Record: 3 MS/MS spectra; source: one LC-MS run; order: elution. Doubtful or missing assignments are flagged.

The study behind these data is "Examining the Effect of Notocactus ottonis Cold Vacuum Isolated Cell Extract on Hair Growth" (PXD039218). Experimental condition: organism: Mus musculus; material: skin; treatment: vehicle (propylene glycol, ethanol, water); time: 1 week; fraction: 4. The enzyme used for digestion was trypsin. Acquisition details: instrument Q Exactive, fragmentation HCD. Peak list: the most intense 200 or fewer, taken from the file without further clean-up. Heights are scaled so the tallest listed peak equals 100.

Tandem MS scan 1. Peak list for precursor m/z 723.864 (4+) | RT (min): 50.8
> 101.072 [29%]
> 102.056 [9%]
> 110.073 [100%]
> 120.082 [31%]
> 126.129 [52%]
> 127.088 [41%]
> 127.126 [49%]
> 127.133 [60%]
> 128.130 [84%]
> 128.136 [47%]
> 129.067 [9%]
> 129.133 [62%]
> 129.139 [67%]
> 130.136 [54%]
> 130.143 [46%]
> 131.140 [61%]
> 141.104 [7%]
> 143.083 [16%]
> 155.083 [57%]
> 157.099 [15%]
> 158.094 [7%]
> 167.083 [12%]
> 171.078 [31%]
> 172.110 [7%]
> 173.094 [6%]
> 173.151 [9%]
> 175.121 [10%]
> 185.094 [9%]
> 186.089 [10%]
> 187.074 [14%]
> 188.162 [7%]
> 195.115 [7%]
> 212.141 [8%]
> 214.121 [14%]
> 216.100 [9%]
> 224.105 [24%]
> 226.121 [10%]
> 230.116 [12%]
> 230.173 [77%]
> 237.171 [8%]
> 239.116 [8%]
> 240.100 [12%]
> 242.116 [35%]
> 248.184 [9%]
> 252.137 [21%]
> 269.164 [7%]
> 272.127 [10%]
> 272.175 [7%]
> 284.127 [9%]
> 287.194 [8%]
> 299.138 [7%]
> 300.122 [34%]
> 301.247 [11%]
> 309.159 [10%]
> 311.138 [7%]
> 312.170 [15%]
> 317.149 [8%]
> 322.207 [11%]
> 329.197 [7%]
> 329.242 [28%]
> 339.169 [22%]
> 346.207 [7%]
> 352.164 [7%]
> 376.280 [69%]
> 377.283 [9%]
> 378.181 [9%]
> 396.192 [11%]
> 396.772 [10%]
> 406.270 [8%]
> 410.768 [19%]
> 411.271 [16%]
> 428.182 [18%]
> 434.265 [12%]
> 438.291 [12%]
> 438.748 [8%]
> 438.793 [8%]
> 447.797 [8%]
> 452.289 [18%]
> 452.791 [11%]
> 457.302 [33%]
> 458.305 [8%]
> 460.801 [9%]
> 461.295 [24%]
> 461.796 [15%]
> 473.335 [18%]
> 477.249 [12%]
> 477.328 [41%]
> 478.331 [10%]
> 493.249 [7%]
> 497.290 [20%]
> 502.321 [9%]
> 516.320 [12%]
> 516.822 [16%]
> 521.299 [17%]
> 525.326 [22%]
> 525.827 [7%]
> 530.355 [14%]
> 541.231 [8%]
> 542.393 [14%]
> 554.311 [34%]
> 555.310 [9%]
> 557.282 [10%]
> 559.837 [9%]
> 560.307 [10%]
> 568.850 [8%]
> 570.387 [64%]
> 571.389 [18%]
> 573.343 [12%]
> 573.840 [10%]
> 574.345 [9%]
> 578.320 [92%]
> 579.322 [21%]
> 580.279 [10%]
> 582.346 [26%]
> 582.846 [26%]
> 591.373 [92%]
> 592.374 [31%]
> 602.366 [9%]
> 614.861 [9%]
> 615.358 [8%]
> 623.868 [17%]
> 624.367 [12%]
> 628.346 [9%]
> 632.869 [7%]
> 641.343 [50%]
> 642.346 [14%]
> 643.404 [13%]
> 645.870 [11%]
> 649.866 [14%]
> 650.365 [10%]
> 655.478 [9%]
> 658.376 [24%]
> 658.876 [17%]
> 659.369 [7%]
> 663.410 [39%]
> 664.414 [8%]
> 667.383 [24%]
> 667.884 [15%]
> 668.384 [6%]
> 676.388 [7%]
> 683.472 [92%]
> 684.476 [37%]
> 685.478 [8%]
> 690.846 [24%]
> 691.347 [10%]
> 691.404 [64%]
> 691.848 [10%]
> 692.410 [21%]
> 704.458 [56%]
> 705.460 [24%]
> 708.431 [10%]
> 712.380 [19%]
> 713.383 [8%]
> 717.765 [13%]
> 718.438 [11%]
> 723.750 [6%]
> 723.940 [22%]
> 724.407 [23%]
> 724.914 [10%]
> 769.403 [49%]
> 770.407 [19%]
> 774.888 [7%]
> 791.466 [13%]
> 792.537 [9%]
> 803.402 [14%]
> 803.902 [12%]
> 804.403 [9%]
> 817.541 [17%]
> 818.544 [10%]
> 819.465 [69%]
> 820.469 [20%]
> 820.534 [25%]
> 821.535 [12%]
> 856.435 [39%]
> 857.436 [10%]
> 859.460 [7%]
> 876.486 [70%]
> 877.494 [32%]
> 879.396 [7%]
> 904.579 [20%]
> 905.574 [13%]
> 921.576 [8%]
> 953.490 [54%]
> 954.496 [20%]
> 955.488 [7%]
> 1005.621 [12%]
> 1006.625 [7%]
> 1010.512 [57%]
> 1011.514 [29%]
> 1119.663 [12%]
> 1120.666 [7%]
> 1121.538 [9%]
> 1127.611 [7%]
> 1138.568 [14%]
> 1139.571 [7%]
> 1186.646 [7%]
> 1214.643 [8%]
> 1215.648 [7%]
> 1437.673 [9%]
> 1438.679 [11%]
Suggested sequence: (tmt)-GFSGLQGPPGSPGSP(ox)GEQGPSGASGPAGPR (prob. 30%) / (tmt)-GFSGLQGPP(ox)GSPGSPGEQGPSGASGPAGPR (prob. 20%) / (tmt)-GFSGLQGPPGSP(ox)GSPGEQGPSGASGPAGPR (prob. 20%)
Positional isomers that this scan does not fully resolve.
Ions assigned (first sequence):
101.072	immonium Q
102.056	immonium E
120.082	immonium F
126.129	reporter ion
127.126	reporter ion
127.133	reporter ion
128.130	reporter ion
128.136	reporter ion
129.133	reporter ion
129.139	reporter ion
130.136	reporter ion
130.143	reporter ion
131.140	reporter ion
158.094	y1-NH3+
175.121	y1+
216.100	internal SGA
224.105	internal PGS-H2O
226.121	internal GPA
230.173	tag ion
242.116	internal PGS
252.137	internal GPP
272.175	y2+
287.194	b1+
299.138	internal GSPG
300.122	internal P(ox)GE
309.159	internal GPPG
312.170	y3-NH3+
329.197	y3+
339.169	internal PPGS
396.192	internal PGSPG
406.270	a2+
428.182	internal P(ox)GEQ
434.265	b2+
477.249	y11++
493.249	internal PPGSPG
497.290	y5+
521.299	b3+
541.231	internal PGSP(ox)GE
554.311	y6+
555.310	y6+ iso1
560.307	b4-H2O+
578.320	b4+
579.322	b4+ iso1
641.343	y7+
642.346	y7+ iso1
663.410	a5+
664.414	a5+ iso1
691.404	b5+
692.410	b5+ iso1
712.380	y8+
713.383	y8+ iso1
769.403	y9+
770.407	y9+ iso1
791.466	a6+
819.465	b6+
820.469	b6+ iso1
856.435	y10+
857.436	y10+ iso1
859.460	b7-NH3+
876.486	b7+
877.494	b7+ iso1
953.490	y11+
954.496	y11+ iso1
1010.512	y12+
1011.514	y12+ iso1
1121.538	y13-NH3+
1127.611	b10+
1138.568	y13+
1139.571	y13+ iso1
1186.646	a11+
1214.643	b11+
1215.648	b11+ iso1

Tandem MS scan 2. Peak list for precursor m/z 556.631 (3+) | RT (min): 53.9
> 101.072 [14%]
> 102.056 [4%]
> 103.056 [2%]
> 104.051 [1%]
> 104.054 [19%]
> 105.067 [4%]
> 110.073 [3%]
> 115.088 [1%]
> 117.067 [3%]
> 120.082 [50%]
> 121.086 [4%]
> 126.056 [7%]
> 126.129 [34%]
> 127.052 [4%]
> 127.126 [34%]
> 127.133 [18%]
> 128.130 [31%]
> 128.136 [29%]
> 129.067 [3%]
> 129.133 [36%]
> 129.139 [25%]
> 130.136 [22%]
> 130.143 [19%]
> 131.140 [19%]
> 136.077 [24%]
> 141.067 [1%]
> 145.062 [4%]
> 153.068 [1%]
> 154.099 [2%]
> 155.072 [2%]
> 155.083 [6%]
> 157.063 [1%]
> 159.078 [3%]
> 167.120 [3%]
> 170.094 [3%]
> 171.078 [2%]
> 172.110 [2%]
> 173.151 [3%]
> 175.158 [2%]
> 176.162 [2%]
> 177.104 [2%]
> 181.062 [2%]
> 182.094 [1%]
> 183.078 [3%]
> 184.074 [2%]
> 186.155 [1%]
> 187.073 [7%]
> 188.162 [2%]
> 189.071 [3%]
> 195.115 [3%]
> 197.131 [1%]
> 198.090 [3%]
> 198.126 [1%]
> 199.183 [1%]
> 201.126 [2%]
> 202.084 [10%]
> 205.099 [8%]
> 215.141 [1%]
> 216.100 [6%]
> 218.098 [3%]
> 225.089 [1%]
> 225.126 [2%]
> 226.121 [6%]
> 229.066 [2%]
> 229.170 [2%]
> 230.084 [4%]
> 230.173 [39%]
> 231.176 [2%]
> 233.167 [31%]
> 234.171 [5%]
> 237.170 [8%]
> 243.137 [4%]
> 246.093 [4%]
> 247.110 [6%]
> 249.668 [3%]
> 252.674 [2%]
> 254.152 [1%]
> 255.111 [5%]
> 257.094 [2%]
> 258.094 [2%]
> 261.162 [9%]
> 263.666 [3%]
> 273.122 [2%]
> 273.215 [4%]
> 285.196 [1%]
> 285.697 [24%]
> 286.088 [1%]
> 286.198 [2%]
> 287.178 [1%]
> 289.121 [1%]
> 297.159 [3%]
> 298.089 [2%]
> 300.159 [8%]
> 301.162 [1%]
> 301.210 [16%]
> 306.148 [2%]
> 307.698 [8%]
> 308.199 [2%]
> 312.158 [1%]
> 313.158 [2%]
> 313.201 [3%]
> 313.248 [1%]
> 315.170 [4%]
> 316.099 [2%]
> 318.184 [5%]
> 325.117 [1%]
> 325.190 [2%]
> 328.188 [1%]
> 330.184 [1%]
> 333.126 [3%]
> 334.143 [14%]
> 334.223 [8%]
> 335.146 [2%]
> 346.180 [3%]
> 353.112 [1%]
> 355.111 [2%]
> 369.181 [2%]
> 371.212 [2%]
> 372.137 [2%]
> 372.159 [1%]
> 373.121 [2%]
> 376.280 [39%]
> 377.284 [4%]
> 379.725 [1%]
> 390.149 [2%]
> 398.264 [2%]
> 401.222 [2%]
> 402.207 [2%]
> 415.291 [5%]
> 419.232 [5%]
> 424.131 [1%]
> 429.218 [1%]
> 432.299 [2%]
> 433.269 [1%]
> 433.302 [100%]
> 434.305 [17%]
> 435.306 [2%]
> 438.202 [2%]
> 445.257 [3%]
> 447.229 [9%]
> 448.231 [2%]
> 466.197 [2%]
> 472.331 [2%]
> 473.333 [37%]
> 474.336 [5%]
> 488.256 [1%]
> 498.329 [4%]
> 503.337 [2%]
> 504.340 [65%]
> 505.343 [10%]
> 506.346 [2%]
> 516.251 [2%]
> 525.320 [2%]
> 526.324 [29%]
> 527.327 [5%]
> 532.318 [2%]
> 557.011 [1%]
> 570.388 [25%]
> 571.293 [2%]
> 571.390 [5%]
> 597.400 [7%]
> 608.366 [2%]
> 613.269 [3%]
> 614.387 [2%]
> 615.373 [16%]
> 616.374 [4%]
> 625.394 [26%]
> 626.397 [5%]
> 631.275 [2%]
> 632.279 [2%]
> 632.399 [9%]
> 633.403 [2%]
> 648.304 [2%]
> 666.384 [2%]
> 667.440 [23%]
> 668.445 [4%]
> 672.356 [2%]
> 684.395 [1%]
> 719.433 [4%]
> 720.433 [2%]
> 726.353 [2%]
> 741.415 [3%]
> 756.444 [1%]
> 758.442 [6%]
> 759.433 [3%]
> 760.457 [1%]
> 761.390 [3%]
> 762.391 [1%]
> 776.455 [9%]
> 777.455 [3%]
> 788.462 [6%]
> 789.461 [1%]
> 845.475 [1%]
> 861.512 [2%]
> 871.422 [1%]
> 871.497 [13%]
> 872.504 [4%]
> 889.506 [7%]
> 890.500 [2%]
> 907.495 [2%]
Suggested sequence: IFGELSNMGSQAGK(tmt) (prob. 99%)
Elemental formula: C69[13C]4H119N18[15N]O23S
Ions assigned:
101.072	immonium Q
102.056	immonium E
104.054	immonium M
117.067	internal GS-CO
120.082	immonium F
121.086	immonium F iso1
126.129	reporter ion
127.052	internal GS-H2O
127.126	reporter ion
127.133	reporter ion
128.130	reporter ion
128.136	reporter ion
129.067	internal AG
129.133	reporter ion
129.139	reporter ion
130.136	reporter ion
130.143	reporter ion
131.140	reporter ion
145.062	internal GS
159.078	internal GE-CO
177.104	internal FG-CO
184.074	internal SN-H2O
187.073	internal GE
189.071	internal MG
198.090	internal SQ-H2O
201.126	internal LS
202.084	internal SN
205.099	internal FG
215.141	internal EL-CO
216.100	internal SQ
218.098	internal NM-CO
225.126	internal EL-H2O
230.173	tag ion
231.176	tag ion iso1
233.167	a2+
234.171	a2+ iso1
243.137	internal EL
246.093	internal NM
252.674	y3++
255.111	internal GSQ-H2O
261.162	b2+
273.122	internal GSQ
297.159	internal LSN-H2O
300.159	internal GEL
301.162	internal GEL iso1
315.170	internal LSN
318.184	b3+
333.126	internal SNM
334.143	internal FGE
335.146	internal FGE iso1
376.280	y1+
377.284	y1+ iso1
379.725	y6-H2O++
390.149	internal SNMG
415.291	y2-H2O+
419.232	a4+
429.218	b4-H2O+
433.302	y2+
434.305	y2+ iso1
435.306	y2+ iso2
447.229	b4+
448.231	b4+ iso1
504.340	y3+
505.343	y3+ iso1
506.346	y3+ iso2
614.387	y4-H2O+
615.373	y4-NH3+
616.374	y4-NH3+ iso1
632.399	y4+
633.403	y4+ iso1
719.433	y5+
720.433	y5+ iso1
758.442	y6-H2O+
759.433	y6-NH3+
761.390	b7+
762.391	b7+ iso1
776.455	y6+
777.455	y6+ iso1
907.495	y7+

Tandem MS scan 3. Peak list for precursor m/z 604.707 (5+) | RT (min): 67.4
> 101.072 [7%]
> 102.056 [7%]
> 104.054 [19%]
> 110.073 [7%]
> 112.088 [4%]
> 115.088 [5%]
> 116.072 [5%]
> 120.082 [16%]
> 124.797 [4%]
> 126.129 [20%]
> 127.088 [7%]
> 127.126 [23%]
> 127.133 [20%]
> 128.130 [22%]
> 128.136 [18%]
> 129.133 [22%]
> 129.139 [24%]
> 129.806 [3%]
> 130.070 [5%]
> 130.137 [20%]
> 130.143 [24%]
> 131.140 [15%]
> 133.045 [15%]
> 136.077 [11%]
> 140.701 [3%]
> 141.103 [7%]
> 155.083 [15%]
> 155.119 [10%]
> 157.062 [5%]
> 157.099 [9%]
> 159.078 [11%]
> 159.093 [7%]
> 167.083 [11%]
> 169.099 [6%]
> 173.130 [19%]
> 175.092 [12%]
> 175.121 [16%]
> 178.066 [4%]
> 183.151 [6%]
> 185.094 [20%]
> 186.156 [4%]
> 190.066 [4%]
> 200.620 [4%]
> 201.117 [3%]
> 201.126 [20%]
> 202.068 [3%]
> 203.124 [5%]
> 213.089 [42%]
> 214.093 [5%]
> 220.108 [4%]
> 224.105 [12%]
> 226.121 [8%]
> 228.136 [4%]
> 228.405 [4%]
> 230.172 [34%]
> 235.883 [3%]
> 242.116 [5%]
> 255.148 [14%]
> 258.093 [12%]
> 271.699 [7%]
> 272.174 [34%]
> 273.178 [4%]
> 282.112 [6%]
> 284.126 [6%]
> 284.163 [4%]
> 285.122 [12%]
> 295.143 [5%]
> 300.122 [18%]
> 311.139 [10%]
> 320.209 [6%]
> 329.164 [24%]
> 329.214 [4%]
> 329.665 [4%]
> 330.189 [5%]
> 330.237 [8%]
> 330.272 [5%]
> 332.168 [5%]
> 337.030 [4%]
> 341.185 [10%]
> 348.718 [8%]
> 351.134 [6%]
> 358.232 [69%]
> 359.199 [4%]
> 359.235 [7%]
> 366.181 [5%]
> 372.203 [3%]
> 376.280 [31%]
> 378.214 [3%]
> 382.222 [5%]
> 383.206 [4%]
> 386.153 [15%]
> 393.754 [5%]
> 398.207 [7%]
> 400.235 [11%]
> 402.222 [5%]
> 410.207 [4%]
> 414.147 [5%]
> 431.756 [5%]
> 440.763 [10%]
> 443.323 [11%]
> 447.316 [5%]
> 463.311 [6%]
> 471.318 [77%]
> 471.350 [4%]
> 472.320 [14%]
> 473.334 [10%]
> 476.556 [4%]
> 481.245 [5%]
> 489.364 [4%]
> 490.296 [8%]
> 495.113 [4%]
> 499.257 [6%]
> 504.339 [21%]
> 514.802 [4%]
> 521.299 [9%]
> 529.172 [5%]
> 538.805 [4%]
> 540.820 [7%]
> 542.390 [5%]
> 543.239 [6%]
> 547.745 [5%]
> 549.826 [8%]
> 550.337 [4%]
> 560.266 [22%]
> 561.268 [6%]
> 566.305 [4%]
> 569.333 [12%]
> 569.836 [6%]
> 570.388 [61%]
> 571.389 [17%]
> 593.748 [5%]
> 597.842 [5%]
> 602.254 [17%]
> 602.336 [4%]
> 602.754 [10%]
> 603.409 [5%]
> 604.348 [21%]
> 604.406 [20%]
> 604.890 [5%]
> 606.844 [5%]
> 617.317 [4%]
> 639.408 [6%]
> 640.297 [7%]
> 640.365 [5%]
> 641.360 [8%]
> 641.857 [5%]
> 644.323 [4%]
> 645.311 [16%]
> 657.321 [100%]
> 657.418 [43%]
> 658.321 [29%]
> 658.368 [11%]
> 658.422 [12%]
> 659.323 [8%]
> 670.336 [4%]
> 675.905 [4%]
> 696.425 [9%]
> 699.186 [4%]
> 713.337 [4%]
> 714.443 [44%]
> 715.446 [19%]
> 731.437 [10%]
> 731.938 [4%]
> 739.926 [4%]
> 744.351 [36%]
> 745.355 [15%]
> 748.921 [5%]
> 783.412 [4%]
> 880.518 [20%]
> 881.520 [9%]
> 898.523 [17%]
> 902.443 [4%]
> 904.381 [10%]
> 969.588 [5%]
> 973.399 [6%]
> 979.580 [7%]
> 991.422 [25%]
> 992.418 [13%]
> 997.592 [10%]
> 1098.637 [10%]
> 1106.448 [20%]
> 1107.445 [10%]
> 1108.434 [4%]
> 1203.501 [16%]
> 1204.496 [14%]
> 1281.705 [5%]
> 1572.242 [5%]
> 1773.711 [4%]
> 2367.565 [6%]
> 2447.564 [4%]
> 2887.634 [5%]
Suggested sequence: (tmt)-QIVSGPSVTGGSITVMAPDSC(cam)SPC(cam)QPR isolated at M+2 (prob. 99%)
Elemental formula: C122[13C]4H210N35[15N]O43S3
Ions assigned:
101.072	immonium Q
104.054	immonium M
112.088	immonium R-NH3
126.129	reporter ion
127.088	internal GP-CO
127.126	reporter ion
127.133	reporter ion
128.130	reporter ion
128.136	reporter ion
129.133	reporter ion
129.139	reporter ion
130.137	reporter ion
130.143	reporter ion
131.140	reporter ion
133.045	immonium C(cam)
141.103	internal AP-CO
155.083	internal GP
157.099	internal PS-CO
159.078	internal TG
167.083	internal PS-H2O
169.099	internal AP
173.130	internal VT-CO
175.121	y1+
185.094	internal PS
200.620	y3++
201.126	internal VT
213.089	internal PD
214.093	internal PD iso1
224.105	internal SGP-H2O
226.121	internal QP
230.172	tag ion
242.116	internal SGP
255.148	y2-NH3+
258.093	internal PC(cam)
272.174	y2+
273.178	y2+ iso1
282.112	internal PDS-H2O
284.126	internal APD
284.163	internal PSV
300.122	internal PDS
329.164	y5++
329.665	y5++ iso1
330.237	a1+
332.168	internal TVM
341.185	internal VSGP
358.232	b1+
359.199	internal GSIT
359.235	b1+ iso1
382.222	y3-H2O+
383.206	y3-NH3+
386.153	internal PC(cam)Q
400.235	y3+
443.323	a2+
471.318	b2+
472.320	b2+ iso1
499.257	internal PSVTGG
542.390	a3+
543.239	y4-NH3+
560.266	y4+
561.268	y4+ iso1
570.388	b3+
571.389	b3+ iso1
602.254	y10++
602.754	y10++ iso1
639.408	b4-H2O+
640.297	y5-NH3+
657.321	y5+
657.418	b4+
658.321	y5+ iso1
658.422	b4+ iso1
659.323	y5+ iso2
696.425	b5-H2O+
714.443	b5+
715.446	b5+ iso1
744.351	y6+
745.355	y6+ iso1
880.518	b7-H2O+
881.520	b7-H2O+ iso1
898.523	b7+
904.381	y7+
973.399	y8-H2O+
979.580	b8-H2O+
991.422	y8+
992.418	y8+ iso1
997.592	b8+
1098.637	b9+
1106.448	y9+
1107.445	y9+ iso1
1203.501	y10+
1204.496	y10+ iso1
1281.705	b12-H2O+